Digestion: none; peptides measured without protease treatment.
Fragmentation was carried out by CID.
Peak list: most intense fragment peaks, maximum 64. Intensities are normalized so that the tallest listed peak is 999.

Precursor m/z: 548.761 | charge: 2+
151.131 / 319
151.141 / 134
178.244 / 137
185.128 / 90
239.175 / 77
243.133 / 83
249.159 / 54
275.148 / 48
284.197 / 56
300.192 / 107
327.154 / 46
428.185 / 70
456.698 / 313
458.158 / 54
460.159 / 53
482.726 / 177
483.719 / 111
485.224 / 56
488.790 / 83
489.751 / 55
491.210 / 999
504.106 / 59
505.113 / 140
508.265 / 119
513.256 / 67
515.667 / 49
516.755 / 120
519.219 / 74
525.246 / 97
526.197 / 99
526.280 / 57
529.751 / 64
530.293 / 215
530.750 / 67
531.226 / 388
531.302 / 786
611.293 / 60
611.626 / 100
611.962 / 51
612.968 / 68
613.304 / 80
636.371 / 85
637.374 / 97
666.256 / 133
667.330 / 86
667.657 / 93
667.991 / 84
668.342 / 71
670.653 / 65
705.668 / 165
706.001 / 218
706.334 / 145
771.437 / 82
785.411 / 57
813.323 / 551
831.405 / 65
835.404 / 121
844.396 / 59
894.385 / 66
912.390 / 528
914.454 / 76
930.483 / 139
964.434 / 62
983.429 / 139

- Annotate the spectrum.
  * 185.13 = b2
* 284.20 = b3
* 456.70 = y7²⁺
* 519.22 = y4
* 666.26 = y5
* 813.32 = y6
* 844.40 = b7
* 894.39 = y7-H2O
* 912.39 = y7
* 983.43 = y8

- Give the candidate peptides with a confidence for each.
  IAVFM[+15.9949]EHSF, probability 99%

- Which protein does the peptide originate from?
  Guanylate-binding protein 4 (GBP4, Q96PP9), residues 379 to 387.

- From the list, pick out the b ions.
  b2, b3 and b7.